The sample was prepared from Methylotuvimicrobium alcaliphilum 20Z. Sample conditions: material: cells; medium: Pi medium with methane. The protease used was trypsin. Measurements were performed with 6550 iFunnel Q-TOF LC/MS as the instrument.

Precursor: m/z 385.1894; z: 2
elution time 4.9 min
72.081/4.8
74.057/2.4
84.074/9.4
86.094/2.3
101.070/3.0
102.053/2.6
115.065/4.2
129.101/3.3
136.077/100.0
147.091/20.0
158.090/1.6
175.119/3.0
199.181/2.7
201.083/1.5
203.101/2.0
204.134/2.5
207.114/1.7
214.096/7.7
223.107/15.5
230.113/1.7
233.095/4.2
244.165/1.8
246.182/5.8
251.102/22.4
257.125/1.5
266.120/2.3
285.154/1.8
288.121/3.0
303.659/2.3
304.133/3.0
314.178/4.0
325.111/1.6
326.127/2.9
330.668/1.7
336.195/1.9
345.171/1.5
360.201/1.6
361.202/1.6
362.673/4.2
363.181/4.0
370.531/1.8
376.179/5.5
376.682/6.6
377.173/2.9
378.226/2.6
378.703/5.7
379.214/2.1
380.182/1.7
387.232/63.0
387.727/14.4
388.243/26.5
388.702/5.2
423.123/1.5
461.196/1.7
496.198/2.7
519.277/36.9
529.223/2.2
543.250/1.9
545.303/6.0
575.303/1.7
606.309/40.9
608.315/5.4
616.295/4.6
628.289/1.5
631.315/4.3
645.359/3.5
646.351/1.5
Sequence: YSGSEVK (0.70); or another sequence or form (0.30)
Fragment ions: imm(V) at 72.081 | y1-H2O at 129.101 | imm(Y) at 136.077 | a2 at 223.107 | b2-H2O at 233.095 | y2 at 246.182 | b2 at 251.102 | y6 2+ at 303.659 | parent-H2O 2+ at 376.179 | parent-NH3 2+ at 376.682 | y5 at 519.277 | y6 at 606.309